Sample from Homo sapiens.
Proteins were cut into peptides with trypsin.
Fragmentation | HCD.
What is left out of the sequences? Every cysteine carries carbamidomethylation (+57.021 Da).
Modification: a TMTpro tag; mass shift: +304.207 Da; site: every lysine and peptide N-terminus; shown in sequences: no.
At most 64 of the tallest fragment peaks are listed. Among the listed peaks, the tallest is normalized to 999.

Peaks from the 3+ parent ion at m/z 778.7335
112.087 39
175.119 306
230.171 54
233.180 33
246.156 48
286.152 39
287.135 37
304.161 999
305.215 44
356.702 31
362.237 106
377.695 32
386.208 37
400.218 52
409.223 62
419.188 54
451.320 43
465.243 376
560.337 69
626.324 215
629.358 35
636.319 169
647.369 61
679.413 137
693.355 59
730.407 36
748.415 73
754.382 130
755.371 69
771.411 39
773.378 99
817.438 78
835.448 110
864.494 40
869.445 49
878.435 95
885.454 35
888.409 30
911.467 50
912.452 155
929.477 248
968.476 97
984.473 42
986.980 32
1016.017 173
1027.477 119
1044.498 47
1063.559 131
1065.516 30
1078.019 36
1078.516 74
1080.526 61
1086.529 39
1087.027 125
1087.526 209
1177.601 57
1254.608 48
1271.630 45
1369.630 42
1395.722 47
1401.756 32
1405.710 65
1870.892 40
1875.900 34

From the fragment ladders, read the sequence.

The 3+ precursor ion, m/z 778.7335, has neutral mass 2333.179 Da.

y series, C-terminal end first, starting from the mass of water plus a proton (19.018):
y1 175.119: +156.101 = R
y2 304.161: +129.042 = E
y3 419.188: +115.027 = D
y(n) 771.411: +352.223 = a stretch that the mass alone does not identify
y(n) 929.477: +158.066 = a gap that could be A + S, or G + T
y(n) 1044.498: +115.021 = D
y(n) 1271.630: +227.132 = a gap that could be A + R, or L/I + N, or Q + V
y(n) 1875.900: +604.270 = a stretch that the mass alone does not identify
How far from the last y ion to MH+? 458.29 = a gap that could be G + P, after taking off the terminal +304.21

b ions in order from the N-terminus, measured from a proton (1.007):
b1 362.237: +361.230 = G with the terminal +304.21
b3 560.337: +198.100 = a gap that could be P + T
b4 647.369: +87.032 = S
b5 748.415: +101.046 = T
b6 835.448: +87.033 = S
b8 1063.559: +228.111 = a gap that could be D + L/I, or E + V, or M + P
b9 1177.601: +114.042 = N
b11 1405.710: +228.109 = a gap that could be D + L/I, or E + V, or M + P

Joining the ladders at b 362.237 and y 1875.900: 97.06 = P
Joining the ladders at b 560.337 and y 1875.900: 101.04 = T
Joining the ladders at b 1177.601 and y 1044.498: 113.09 = L/I

The steps fix GPTSTS<228.111>NLD<158.066><352.223>DER, where a mass stands for residues that they leave open. Leu and Ile weigh the same, so both are written L.

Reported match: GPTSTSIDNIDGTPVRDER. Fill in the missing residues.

- ID: calculated 228.111, observed 228.111
- GT: calculated 158.069, observed 158.066
- PVR: calculated 352.222, observed 352.223
Calculated mass 2333.178 Da; observed 2333.179 Da.

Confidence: secure
Identified fragments: 175.12 y1 | 304.16 y2 | 419.19 y3 | 771.41 y6 | 386.21 y6++ | 929.48 y8 | 465.24 y8++ | 1044.50 y9 | 1271.63 y11 | 636.32 y11++ | 1875.90 y17 | 986.98 y18++ | 362.24 b1 | 560.34 b3 | 647.37 b4 | 748.42 b5 | 835.45 b6 | 1063.56 b8 | 1177.60 b9 | 1405.71 b11 | 1016.02 b17++ | 286.15 y2-H2O | 287.14 y2-NH3 | 754.38 y6-NH3 | 377.70 y6-NH3++ | 911.47 y8-H2O | 912.45 y8-NH3 | 1027.48 y9-NH3 | 1254.61 y11-NH3 | 1369.63 y12-NH3 | 629.36 b4-H2O | 730.41 b5-H2O | 817.44 b6-H2O | 112.09 Imm-R-NH3 | 305.22 tag ion